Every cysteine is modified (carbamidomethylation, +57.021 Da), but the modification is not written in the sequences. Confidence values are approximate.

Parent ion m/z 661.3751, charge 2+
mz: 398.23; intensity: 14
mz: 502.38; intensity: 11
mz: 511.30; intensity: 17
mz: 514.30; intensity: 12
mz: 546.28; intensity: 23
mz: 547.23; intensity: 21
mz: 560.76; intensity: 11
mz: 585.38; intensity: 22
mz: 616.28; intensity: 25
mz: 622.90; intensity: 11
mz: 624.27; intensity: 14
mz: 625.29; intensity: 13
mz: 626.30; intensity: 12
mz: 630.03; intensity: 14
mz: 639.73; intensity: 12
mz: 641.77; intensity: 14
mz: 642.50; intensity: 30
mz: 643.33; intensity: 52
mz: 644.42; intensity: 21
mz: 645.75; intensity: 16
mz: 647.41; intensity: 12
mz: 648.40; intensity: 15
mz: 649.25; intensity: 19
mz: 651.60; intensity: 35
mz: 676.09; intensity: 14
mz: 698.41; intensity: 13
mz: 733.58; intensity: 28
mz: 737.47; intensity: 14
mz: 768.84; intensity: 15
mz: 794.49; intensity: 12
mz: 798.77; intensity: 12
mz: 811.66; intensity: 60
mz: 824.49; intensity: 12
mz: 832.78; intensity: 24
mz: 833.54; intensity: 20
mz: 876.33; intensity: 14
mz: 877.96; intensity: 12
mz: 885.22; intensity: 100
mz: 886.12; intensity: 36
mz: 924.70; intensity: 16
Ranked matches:
1. (+26)-NADAILLGAVGGPK (unlikely)
Neutral mass: 1320.736 Da
What each peak is: y_9 (811.66), y_7 (585.38), b_5 (511.30), y_10 (924.70), b_6 (624.27), b_4 (398.23), b_7 (737.47), y_8 (698.41), b_8 (794.49)

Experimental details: The sample comes from Bacillus subtilis subsp. subtilis str. 168. Sample details: strain: 168 trp+; material: cells (intracellular proteins); extract: Lys-C digest; method: LTQ Orbitrap Elite, CID. The method of fragmentation was CID. Fragments were measured at unit resolution, so match them within 0.5 m/z.